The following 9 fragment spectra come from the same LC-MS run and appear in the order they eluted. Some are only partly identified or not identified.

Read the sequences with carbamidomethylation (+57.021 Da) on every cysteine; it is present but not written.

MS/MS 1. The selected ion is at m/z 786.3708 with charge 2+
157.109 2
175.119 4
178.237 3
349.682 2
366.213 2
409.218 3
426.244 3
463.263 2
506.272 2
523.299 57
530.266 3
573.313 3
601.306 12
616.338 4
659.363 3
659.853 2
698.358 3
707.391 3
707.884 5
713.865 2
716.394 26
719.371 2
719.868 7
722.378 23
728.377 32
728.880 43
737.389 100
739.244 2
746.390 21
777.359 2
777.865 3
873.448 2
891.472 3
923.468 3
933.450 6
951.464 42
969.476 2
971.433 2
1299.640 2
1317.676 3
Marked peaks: y1 +R = 175.119; y4 +PPG = 426.244; y5 +P = 523.299; y9 = 971.433; b6 = 530.266; b7 +A = 601.306; b8 +P = 698.358; b8(2+) = 349.682; y1-18 = 157.109; y4-17 = 409.218; y5-17 = 506.272; y9-98 = 873.448; b11-98 = 951.464; b15-98 = 1299.640; a7 = 573.313; prec-98(2+) = 737.389; prec-18(2+) = 777.359; prec-17(2+) = 777.865
Call: RGSSAAAPPSS(+79.97)PPPGR
Chance of being right: 85%
Lower-ranked matches: something unlisted - 15%

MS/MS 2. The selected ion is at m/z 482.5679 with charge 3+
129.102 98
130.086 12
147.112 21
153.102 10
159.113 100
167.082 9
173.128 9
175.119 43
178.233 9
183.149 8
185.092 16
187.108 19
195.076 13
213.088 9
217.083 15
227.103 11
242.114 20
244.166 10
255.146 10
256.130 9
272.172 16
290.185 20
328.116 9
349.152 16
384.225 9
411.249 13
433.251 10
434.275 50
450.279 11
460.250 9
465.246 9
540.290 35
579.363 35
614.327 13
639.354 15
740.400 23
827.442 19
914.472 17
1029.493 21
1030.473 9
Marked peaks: y1 +R = 175.119; y3 +HV = 411.249; y4 +E = 540.290; y5 +V = 639.354; y6 +T = 740.400; y7 +S = 827.442; y8 +S = 914.472; y9 +D = 1029.493; b2 +SV = 187.108; a2 = 159.113; VEHV internal = 465.246
Call: SVETDSSTVEHVR
Chance of being right: 99%
Lower-ranked matches: none

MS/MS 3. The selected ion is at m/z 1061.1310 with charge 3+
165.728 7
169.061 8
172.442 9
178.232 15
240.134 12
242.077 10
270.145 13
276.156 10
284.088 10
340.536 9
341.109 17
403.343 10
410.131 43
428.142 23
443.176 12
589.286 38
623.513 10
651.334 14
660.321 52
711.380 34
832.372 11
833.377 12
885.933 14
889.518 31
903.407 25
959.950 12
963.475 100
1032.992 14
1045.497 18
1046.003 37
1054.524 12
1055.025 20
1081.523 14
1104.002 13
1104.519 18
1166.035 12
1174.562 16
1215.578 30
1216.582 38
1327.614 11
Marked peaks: y2 +EK = 276.156; y5 +PSE = 589.286; y6 +A = 660.321; y8 +GD = 832.372; y9 +A = 903.407; y12 +PSK = 1215.578; y13-17 = 1327.614; y21-98(2+) = 1054.524; y23-17(2+) = 1166.035; b2-18 = 169.061; b3-18 = 284.088; b4-18 = 341.109; b5-18 = 428.142; AAP internal = 240.134; PAT internal = 270.145; EEPS internal = 443.176; y8 isotope = 833.377; y21-98(2+) isotope = 1055.025; y12 isotope = 1216.582
Call: EGDGSATTDAAPATS(+79.97)PKAEEPSKAGDAPSEEK
Chance of being right: 50%
Lower-ranked matches: EGDGSATTDAAPAT(+79.97)SPKAEEPSKAGDAPSEEK - 5%; something unlisted - 45%
The doubt is over which residue is modified.

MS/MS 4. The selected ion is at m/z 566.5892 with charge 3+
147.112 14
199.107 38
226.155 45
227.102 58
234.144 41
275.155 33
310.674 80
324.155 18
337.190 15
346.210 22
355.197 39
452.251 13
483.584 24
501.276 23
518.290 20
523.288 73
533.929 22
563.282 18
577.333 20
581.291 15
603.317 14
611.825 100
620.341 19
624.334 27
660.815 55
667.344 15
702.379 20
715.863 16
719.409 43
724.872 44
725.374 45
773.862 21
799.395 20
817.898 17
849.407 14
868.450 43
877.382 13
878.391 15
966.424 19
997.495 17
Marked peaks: y1 +K = 147.112; y2 +S = 234.144; y5 +FKD = 624.334; b10-98 = 877.382; prec-98(3+) = 533.929; b10-98 isotope = 878.391
Call: VGAHGS(+79.97)EEGAVFKDSK
Chance of being right: 90%
Lower-ranked matches: none

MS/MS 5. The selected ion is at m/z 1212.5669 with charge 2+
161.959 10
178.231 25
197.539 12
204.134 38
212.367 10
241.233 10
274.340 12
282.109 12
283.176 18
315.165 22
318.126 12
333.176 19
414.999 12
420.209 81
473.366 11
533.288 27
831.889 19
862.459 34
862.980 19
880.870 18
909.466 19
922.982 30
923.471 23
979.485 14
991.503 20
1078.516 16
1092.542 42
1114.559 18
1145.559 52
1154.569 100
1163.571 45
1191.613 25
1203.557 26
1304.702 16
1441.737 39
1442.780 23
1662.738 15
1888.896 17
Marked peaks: y2 +GK = 204.134; y3 +E = 333.176; y4 +S = 420.209; y5 +I = 533.288; y9 = 991.503; y10 +T = 1092.542; y11 +V = 1191.613; y12 +L = 1304.702; y13 +H = 1441.737; y16(2+) +PGK = 862.459; b3 +EST = 318.126; y3-18 = 315.165; b16-18(2+) = 880.870; prec-98(2+) = 1163.571; prec-18(2+) = 1203.557; PGK internal = 283.176
Call: ESTESS(+79.97)PGKHLVTSEELISEGK
Chance of being right: 45%
Lower-ranked matches: ESTES(+79.97)SPGKHLVTSEELISEGK - 35%; ES(+79.97)TESSPGKHLVTSEELISEGK - 10%; EST(+79.97)ESSPGKHLVTSEELISEGK - 5%
The doubt is over which residue is modified.

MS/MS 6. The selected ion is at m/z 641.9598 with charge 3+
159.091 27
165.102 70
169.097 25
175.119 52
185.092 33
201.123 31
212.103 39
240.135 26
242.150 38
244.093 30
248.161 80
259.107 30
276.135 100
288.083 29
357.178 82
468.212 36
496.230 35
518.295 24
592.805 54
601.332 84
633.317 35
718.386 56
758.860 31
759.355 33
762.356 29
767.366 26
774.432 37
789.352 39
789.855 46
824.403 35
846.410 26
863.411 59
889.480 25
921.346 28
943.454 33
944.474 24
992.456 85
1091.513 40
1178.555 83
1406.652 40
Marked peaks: y1 +R = 175.119; y5 = 601.332; y7 +NM = 846.410; y8 +P = 943.454; y14-18(2+) = 789.352; y14-18(2+) isotope = 789.855
Call: AKEVS(+79.97)PMSAPNMPSIER
Chance of being right: 70%
Lower-ranked matches: AKEVSPMS(+79.97)APNMPSIER - 20%
The doubt is over which residue is modified.
Likely also present: FQIQDISVETEDNKEK (3+), giving b2 = 276.135; y4 = 518.295; y5 = 633.317; y7 = 863.411; y8 = 992.456; y10 = 1178.555

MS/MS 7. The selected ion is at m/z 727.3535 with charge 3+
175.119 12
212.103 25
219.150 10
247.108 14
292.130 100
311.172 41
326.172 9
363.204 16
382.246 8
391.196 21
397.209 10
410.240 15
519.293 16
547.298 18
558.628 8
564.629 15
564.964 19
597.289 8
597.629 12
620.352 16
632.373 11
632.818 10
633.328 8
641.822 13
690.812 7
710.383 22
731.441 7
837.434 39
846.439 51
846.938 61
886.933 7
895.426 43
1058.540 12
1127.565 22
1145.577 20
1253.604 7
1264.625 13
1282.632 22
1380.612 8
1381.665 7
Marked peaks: y1 +R = 175.119; y4 +KSE = 519.293; y5 +I = 632.373; y6 +V = 731.441; y11 = 1380.612; y11(2+) = 690.812; b3 +SGF = 292.130; b4 +V = 391.196; b16(2+) = 895.426; y9-98 = 1058.540; y10-98 = 1145.577; y11-98 = 1282.632; y11-98(2+) = 641.822; b16-98(2+) = 846.439; a4 = 363.204; PN internal = 212.103; VPN internal = 311.172; VPNV internal = 410.240; PNVVH internal = 547.298; b16-98(2+) isotope = 846.938
Call: SGFVPNVVHSS(+79.97)EEVIKSER
Chance of being right: 80%
Lower-ranked matches: SGFVPNVVHS(+79.97)SEEVIKSER - 15%
The doubt is over which residue is modified.

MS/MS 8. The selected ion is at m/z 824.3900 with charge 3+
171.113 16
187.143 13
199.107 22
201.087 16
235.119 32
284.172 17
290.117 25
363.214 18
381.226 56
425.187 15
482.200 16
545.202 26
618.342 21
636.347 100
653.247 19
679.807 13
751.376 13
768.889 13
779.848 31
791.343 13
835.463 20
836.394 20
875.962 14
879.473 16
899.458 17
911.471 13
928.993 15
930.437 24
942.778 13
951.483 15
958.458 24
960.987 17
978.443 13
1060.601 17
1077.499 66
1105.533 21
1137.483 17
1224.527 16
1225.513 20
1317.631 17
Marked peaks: y7 = 899.458; b3 +TGM = 290.117; y7-64 = 835.463; y14-98(2+) = 768.889; y16-98(2+) = 875.962; y17-98(2+) = 911.471
Call: TGMYVATLAGSQS(+79.97)PKPLMVHM(+15.99)R
Chance of being right: 25%
Lower-ranked matches: TGMYVATLAGSQS(+79.97)PKPLM(+15.99)VHMR - 25%; TGMYVATLAGS(+79.97)QSPKPLMVHM(+15.99)R - 5%; something unlisted - 45%
The doubt is over which residue is modified.

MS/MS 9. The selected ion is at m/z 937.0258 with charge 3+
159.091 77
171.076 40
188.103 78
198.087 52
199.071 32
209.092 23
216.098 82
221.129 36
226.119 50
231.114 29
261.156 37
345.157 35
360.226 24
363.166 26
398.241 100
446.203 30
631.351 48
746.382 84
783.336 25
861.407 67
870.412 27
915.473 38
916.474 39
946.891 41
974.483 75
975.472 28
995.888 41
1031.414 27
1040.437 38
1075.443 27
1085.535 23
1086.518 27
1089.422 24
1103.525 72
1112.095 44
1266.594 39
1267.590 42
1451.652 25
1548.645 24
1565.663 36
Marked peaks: y2 +NK = 261.156; y3 +V = 360.226; y5 +RD = 631.351; y6 +D = 746.382; y7 +D = 861.407; y8 +I = 974.483; y9 +E = 1103.525; y10 +Y = 1266.594; y12 +S(+79.97)D = 1548.645; b2 +NT = 216.098; b3 +F = 363.166; y9-18 = 1085.535; y9-17 = 1086.518; y13-98 = 1565.663; y13-98(2+) = 783.336; y16-98(2+) = 995.888; b2-18 = 198.087; b2-17 = 199.071; b3-18 = 345.157; b4-18 = 446.203; a2 = 188.103; immonium W = 159.091; y10 isotope = 1267.590
Call: NTFTAWS(+79.97)EEDS(+79.97)DYEIDDRDVNK
Chance of being right: 99%
Lower-ranked matches: none

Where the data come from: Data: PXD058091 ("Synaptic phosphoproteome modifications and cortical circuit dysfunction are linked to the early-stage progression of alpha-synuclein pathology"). Species sampled: Mus musculus. Sample details: strain: C57; material: sensorimotor cortex homogenate; treatment: monomeric alpha-synuclein (control); time: 3 months post-injection; extract: phosphopeptide enrichment (PolyMAC). Peptides were produced with trypsin as the protease. MS2 spectra: HCD, acquired on Orbitrap Fusion Lumos.